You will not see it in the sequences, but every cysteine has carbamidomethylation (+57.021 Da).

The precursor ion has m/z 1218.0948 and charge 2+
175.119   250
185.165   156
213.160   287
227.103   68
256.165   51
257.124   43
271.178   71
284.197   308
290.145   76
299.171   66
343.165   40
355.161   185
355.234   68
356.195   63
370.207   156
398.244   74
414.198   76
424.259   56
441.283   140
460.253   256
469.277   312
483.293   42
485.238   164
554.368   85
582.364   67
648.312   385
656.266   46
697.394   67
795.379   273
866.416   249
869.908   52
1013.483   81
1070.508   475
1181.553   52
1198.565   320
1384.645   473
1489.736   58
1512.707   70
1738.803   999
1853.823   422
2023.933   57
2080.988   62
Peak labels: {"175.119": "y_1 +R", "290.145": "y_2 +D", "460.253": "y_4 +GI", "648.312": "y_6 +GM", "795.379": "y_7 +F", "866.416": "y_8 +A", "1013.483": "y_9 +F", "1070.508": "y_10 +G", "1198.565": "y_11 +Q", "1384.645": "y_12 +W", "1512.707": "y_13 +Q", "1738.803": "y_15 +PE", "869.908": "y_15++", "1853.823": "y_16 +D", "2023.933": "y_18 +GI", "213.160": "b_2 +VL", "284.197": "b_3 +A", "355.234": "b_4 +A", "469.277": "b_6 +GG", "582.364": "b_7 +I", "697.394": "b_8 +D", "1181.553": "y_11-NH3", "185.165": "a_2", "441.283": "a_6", "554.368": "a_7", "227.103": "internal PE", "256.165": "internal LAA", "257.124": "internal AAGG", "299.171": "internal AGGI", "355.161": "internal PEQ"}
Call: VLAAGGIDPEQWQGFAFGMGIDR (very high)
Elemental formula: C110H163N29O32S | Error: +0.4 ppm | Bond coverage: 18 of 22 | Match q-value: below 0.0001 | Taxon: Paracoccus denitrificans | Observed mass: 2434.175 Da | Residues whose order the peaks leave open: V1-L2, P9-E10, G18-M19, G20-I21

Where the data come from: The sample originates from Paracoccus denitrificans PD1222. Conditions of this sample: strain: PD1222; material: cells; time: mid-exponential phase; extract: SDS lysate, tryptic peptides (SP3). Digestion was done with trypsin. Note that the instrument was Q Exactive.